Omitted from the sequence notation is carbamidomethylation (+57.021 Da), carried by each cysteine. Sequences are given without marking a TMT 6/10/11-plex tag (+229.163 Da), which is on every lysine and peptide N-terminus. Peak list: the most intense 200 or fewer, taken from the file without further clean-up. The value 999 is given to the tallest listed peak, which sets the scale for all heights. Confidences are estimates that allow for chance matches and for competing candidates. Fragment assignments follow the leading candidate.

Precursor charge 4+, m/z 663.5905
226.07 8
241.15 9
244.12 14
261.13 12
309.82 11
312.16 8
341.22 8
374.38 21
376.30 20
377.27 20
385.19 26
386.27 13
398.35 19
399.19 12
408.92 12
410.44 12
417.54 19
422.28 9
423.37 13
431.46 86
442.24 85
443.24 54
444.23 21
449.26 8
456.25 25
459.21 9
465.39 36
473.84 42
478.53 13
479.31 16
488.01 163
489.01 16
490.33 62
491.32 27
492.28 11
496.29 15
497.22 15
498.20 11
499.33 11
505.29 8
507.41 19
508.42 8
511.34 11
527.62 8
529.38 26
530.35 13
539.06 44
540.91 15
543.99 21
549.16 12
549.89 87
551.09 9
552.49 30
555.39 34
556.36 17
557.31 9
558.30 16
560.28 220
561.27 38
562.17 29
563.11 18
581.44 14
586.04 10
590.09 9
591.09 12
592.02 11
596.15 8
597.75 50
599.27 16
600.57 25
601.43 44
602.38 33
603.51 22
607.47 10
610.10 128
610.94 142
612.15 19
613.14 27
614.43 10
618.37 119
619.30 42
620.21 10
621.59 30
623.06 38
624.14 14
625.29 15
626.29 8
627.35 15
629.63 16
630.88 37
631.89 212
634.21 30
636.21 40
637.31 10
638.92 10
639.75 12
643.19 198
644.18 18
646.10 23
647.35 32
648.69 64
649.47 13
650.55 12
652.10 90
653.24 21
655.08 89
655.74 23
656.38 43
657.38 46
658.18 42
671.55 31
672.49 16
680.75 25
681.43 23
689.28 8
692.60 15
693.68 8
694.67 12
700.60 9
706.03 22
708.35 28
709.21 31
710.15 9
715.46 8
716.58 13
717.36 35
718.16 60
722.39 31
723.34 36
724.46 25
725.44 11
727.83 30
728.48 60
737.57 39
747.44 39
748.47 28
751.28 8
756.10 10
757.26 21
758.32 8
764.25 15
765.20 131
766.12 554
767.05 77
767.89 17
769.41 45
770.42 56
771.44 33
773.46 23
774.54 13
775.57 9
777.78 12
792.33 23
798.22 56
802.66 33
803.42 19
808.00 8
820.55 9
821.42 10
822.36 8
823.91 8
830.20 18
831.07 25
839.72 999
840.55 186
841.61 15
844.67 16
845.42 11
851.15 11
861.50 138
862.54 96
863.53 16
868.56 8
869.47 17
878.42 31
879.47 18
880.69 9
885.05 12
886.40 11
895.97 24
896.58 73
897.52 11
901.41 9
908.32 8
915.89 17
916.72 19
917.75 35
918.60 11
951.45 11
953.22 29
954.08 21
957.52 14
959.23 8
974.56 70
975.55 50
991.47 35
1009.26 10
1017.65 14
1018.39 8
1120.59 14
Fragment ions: y1 +K (376.30), y11++ (766.12), y12++ +F (839.72), y12+++ (560.28), y13++ +I (895.97), b3 +FIQ (618.37), b4 +E (747.44), b5 +N (861.50), b5++ (431.46), b6 +I (974.56), b6++ (488.01), b3 isotope (619.30), b5 isotope (862.54), b6 isotope (975.55)
Possible sequences:
* FIQENIFGICPHMTEDNK (95%)
Modified residues: only the fixed ones
Theoretical neutral mass: 2650.3289 Da
Mass error: +1.5 ppm
Matched intensity: 34%
Bonds covered: 6 of 17
Protein match: Protein disulfide-isomerase A3 (PDIA3, P30101)
Organism: Homo sapiens
Measured neutral mass: 2650.333 Da

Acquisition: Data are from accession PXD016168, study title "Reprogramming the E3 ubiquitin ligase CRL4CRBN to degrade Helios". The analysed material came from Homo sapiens. Experimental condition: run type: fraction series; strain: Jurkat; material: cells; health: T-cell acute lymphoblastic leukemia cell line; time: 4 hours; tmt channels: vehicle (DMSO) x3, ALV1 1 µM, ALV2 1 µM; fraction: 8. Protein digestion was performed with trypsin. Fragmentation: CID; instrument: Orbitrap Fusion Lumos. Fragments were measured at unit resolution, so match them within 0.5 m/z.